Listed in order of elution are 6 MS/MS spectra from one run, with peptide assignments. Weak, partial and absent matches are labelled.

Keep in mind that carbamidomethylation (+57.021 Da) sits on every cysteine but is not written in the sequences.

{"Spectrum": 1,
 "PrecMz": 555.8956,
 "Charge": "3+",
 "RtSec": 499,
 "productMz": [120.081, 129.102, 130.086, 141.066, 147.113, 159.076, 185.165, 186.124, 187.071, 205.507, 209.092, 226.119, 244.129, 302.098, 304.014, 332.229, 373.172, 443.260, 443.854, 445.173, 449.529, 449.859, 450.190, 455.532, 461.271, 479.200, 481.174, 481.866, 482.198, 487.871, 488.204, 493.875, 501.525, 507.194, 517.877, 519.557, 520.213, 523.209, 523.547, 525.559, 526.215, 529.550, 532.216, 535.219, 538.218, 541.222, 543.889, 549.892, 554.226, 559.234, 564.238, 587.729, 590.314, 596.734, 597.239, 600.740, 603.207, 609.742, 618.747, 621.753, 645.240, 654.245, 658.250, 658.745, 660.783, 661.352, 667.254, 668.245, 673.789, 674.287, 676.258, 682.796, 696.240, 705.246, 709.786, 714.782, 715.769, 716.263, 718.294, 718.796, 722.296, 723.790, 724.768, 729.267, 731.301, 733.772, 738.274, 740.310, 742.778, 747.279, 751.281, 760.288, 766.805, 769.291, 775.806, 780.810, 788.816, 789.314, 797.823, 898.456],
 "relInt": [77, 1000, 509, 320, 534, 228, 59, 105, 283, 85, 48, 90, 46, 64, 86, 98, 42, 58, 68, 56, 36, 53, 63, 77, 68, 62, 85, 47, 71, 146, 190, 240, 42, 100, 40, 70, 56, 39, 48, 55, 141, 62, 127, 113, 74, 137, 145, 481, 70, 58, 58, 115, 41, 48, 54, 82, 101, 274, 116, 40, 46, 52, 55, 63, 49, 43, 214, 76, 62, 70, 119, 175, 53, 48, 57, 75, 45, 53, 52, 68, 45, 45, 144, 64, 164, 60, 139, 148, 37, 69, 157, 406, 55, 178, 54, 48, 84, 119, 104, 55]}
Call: no peptide assigned
Observed mass: 1664.665 Da

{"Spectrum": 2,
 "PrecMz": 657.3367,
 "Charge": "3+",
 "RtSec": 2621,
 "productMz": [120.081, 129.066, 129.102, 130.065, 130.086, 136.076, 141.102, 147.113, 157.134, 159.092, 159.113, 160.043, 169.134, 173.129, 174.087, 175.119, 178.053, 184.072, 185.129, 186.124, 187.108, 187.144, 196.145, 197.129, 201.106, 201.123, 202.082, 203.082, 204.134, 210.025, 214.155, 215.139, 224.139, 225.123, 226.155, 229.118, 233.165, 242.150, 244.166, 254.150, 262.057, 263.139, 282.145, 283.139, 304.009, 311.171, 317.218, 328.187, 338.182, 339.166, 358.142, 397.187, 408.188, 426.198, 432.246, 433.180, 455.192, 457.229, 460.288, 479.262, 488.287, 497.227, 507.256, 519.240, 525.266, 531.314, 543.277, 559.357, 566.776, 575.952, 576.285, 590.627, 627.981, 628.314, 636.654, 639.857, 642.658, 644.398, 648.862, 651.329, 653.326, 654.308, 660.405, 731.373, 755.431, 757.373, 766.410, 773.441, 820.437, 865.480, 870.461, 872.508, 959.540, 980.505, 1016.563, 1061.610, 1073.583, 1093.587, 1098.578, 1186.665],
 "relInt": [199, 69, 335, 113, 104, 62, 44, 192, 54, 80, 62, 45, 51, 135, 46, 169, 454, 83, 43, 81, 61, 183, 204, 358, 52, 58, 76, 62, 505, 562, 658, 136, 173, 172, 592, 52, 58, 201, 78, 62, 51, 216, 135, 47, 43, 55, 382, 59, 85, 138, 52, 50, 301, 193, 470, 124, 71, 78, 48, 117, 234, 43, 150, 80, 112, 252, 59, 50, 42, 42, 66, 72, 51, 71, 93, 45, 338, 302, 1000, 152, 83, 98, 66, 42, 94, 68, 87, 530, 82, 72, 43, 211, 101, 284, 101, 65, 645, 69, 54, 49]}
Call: SLHTLFGDKLCTVATLR + a potassium ion in place of a proton (+37.956 Da) (site open)
Confidence: tentative
Observed mass: 1968.988 Da
Interpreted peaks: 120.081 -> Imm-F | 173.129 -> a(2) | 175.119 -> y(1) | 186.124 -> y(3)-H2O²⁺ | 201.123 -> b(2) | 338.182 -> b(3) | 455.192 -> b(8)²⁺ | 460.288 -> y(4) | 519.240 -> b(9)²⁺ | 531.314 -> y(9)²⁺ | 559.357 -> y(5) | 566.776 -> b(10)-H2O²⁺ | 590.627 -> y(15)³⁺ | 651.329 -> parent-H2O³⁺ | 660.405 -> y(6) | 820.437 -> y(7) | 1061.610 -> y(9)

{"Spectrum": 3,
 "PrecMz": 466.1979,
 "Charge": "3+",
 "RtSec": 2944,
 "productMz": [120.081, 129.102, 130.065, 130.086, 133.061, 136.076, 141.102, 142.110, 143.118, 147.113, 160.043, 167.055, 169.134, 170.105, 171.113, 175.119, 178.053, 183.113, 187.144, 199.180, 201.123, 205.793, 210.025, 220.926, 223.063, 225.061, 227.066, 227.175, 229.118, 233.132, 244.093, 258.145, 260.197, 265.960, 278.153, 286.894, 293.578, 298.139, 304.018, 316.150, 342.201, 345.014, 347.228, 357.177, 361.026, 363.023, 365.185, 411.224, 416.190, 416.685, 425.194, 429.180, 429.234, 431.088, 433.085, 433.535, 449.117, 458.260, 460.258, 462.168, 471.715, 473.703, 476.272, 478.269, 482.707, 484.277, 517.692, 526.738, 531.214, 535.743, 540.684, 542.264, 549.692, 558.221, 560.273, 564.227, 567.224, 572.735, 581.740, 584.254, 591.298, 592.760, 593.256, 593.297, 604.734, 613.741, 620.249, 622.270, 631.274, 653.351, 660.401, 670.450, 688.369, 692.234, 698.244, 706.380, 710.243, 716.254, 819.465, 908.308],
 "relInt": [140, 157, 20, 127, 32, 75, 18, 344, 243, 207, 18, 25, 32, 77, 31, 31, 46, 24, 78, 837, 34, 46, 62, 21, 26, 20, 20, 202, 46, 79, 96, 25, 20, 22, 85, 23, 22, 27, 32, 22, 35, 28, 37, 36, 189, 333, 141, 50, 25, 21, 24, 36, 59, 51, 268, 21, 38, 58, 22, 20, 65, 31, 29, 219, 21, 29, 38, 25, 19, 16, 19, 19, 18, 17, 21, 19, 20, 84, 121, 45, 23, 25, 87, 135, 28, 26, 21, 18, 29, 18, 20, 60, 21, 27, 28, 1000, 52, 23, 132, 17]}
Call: no peptide assigned
Observed mass: 1395.572 Da

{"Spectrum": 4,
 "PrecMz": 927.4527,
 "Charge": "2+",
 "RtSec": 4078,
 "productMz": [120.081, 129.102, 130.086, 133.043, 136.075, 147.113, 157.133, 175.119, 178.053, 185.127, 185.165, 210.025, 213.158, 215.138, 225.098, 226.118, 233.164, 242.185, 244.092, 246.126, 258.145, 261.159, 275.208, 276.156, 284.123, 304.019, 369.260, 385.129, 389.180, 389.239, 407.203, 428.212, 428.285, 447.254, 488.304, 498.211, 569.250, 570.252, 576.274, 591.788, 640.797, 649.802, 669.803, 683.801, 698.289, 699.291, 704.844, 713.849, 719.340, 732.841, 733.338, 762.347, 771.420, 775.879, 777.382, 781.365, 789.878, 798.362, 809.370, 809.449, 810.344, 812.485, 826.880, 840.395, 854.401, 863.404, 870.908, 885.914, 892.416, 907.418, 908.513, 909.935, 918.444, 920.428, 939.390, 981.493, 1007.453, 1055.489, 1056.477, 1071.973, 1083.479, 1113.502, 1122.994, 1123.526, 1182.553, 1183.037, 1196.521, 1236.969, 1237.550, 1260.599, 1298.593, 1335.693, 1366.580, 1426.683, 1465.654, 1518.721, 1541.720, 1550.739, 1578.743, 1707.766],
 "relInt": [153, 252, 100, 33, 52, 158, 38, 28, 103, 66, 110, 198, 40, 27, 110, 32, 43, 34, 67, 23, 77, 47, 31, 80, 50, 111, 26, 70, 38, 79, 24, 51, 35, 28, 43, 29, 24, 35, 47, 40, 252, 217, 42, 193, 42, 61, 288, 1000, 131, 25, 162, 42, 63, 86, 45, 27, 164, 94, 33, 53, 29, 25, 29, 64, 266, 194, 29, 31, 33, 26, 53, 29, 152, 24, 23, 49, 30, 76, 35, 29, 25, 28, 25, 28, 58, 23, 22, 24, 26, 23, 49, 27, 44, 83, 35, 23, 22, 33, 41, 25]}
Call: none found
Observed mass: 1852.891 Da

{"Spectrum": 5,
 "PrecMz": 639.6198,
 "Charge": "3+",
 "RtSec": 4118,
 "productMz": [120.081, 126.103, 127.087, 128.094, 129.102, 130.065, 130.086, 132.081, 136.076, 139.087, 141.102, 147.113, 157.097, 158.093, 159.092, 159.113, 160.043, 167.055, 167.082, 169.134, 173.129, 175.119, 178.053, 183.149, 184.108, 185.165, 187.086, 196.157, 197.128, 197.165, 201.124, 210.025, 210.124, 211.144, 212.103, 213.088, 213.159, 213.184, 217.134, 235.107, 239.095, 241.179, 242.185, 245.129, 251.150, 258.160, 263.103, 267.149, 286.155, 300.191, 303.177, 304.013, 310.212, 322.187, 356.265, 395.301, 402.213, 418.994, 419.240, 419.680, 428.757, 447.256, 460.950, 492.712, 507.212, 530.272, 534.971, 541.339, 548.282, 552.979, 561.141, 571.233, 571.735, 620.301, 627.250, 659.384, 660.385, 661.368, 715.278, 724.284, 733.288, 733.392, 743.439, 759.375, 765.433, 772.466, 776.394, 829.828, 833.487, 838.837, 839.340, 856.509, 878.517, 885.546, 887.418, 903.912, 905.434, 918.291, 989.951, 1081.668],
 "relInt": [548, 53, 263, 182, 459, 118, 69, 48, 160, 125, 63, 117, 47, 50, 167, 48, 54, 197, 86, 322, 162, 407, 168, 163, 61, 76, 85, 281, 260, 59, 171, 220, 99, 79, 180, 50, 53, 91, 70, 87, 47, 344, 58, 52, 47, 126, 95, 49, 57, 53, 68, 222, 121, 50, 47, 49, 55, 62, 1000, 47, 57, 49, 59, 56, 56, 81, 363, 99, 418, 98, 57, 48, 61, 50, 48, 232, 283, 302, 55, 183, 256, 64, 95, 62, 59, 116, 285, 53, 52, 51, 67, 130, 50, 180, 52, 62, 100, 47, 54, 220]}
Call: KIPNPDFFEDLEPFR + an iron(III) ion in place of three protons (+52.911 Da) (site open)
Confidence: fairly confident
Observed mass: 1915.838 Da
Interpreted peaks: 120.081 -> Imm-F | 158.093 -> y(1)-NH3 | 175.119 -> y(1) | 210.124 -> y(3)²⁺ | 242.185 -> b(2) | 322.187 -> y(2) | 402.213 -> y(3)-NH3 | 419.240 -> y(3) | 530.272 -> y(4)-H2O | 548.282 -> y(4) | 571.233 -> b(9)²⁺ | 571.735 -> b(9)²⁺+i | 661.368 -> y(5) | 759.375 -> y(6)-NH3 | 776.394 -> y(6) | 829.828 -> y(13)-NH3²⁺ | 887.418 -> y(7)-H2O | 905.434 -> y(7)

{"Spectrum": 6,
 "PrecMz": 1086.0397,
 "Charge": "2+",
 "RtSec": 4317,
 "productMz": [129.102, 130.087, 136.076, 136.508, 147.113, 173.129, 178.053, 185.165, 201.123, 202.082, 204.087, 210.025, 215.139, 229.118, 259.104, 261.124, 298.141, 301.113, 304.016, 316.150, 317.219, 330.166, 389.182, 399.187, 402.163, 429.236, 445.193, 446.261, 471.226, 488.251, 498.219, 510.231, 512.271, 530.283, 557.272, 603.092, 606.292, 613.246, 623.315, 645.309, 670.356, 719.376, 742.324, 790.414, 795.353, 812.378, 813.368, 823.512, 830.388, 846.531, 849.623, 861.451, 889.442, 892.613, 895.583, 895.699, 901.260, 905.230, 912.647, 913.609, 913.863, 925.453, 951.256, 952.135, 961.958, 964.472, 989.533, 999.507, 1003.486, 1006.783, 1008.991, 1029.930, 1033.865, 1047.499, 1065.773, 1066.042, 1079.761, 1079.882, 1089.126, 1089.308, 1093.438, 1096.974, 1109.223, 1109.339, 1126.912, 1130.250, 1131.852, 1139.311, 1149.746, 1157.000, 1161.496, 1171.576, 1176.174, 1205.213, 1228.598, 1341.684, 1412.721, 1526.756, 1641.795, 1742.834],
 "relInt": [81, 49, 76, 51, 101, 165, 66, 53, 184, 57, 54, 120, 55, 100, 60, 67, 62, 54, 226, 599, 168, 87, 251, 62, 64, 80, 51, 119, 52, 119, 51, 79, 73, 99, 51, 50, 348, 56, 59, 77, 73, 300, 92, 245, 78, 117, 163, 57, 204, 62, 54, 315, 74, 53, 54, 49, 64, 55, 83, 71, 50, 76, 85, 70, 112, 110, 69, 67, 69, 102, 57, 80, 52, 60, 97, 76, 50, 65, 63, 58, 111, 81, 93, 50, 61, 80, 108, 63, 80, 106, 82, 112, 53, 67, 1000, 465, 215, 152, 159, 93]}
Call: SLDLTDNALGD(-18.01)GGVAALCEGLK
Confidence: fairly confident
Modifications: dehydration on D11; Observed mass: 2170.065 Da; Order not shown by the fragments: S1-L2, D11-V14, G20-L21
Interpreted peaks: 129.102 -> y(1)-H2O | 130.087 -> y(1)-NH3 | 147.113 -> y(1) | 173.129 -> a(2) | 201.123 -> b(2) | 215.139 -> internal LT | 229.118 -> internal LD | 298.141 -> b(3)-H2O | 301.113 -> internal DNA | 316.150 -> b(3) | 317.219 -> y(3) | 330.166 -> internal DLT | 402.163 -> internal TDNA | 429.236 -> b(4) | 445.193 -> internal DLTD | 446.261 -> y(4) | 512.271 -> b(5)-H2O | 530.283 -> b(5) | 606.292 -> y(5) | 645.309 -> b(6) | 719.376 -> y(6) | 742.324 -> b(7)-NH3 | 790.414 -> y(7) | 812.378 -> b(8)-H2O | 813.368 -> b(8)-NH3 | 830.388 -> b(8) | 861.451 -> y(8) | 1171.576 -> y(12) | 1228.598 -> y(13) | 1341.684 -> y(14) | 1412.721 -> y(15) | 1526.756 -> y(16) | 1641.795 -> y(17) | 1742.834 -> y(18)

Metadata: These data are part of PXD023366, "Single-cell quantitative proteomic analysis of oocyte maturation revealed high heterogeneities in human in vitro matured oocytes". The biological source of the sample is Homo sapiens. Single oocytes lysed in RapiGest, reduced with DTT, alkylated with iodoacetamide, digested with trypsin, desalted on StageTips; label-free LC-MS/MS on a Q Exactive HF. Experimental condition: material: oocyte (single cell); time: metaphase II; treatment: in vivo maturation. enzyme=trypsin. Peptides were fragmented with HCD and the spectra were recorded on Q Exactive HF.